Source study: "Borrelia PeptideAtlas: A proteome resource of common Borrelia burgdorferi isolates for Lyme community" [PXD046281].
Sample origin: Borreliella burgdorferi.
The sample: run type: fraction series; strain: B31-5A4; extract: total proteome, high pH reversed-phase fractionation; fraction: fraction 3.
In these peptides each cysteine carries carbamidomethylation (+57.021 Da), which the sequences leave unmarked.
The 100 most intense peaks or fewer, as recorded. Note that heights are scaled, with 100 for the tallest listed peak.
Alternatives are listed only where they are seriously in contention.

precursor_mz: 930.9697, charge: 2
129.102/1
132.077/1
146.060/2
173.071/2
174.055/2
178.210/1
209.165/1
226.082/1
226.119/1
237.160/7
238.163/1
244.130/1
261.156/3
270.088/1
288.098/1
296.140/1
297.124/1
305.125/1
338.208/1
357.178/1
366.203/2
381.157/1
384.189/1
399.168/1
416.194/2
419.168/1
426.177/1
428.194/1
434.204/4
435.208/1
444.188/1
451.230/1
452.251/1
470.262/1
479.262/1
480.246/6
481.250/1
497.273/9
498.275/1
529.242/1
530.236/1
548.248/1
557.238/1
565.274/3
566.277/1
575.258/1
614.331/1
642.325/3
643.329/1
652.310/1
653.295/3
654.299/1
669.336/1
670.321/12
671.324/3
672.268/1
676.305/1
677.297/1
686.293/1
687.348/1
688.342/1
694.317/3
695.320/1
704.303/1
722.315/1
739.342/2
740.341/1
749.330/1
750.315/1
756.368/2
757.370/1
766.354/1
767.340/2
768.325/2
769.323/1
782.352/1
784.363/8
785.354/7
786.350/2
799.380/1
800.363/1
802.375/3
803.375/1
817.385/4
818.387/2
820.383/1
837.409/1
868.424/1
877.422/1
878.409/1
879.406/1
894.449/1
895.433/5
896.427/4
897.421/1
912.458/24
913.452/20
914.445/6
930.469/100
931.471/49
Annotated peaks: none
Sequences that fit: none found
Precursor neutral mass: 1859.925 Da